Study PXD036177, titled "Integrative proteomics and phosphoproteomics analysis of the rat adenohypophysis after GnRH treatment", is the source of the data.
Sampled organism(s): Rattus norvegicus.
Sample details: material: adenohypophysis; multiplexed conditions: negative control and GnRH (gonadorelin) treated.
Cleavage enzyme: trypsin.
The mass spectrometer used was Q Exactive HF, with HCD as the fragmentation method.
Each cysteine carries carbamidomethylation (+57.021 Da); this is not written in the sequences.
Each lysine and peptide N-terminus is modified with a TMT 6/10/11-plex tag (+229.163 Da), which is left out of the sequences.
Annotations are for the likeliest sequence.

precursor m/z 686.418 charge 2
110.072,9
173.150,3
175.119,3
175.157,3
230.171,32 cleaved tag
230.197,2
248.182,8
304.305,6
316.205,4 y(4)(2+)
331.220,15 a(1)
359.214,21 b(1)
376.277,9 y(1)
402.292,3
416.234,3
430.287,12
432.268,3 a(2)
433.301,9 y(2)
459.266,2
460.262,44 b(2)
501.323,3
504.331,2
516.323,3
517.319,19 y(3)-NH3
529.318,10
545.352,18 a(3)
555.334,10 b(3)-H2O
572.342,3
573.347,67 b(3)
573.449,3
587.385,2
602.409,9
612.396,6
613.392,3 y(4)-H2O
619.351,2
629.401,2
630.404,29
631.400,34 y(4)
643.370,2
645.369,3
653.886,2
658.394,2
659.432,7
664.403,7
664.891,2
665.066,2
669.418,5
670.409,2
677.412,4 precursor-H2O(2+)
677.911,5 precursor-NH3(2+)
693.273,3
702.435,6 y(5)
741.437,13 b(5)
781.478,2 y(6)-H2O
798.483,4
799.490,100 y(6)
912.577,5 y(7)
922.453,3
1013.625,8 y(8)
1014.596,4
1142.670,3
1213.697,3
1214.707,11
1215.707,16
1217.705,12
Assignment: ETIPAPTGK [0.99]
Share of listed intensity explained: 66% | Taxon: Rattus norvegicus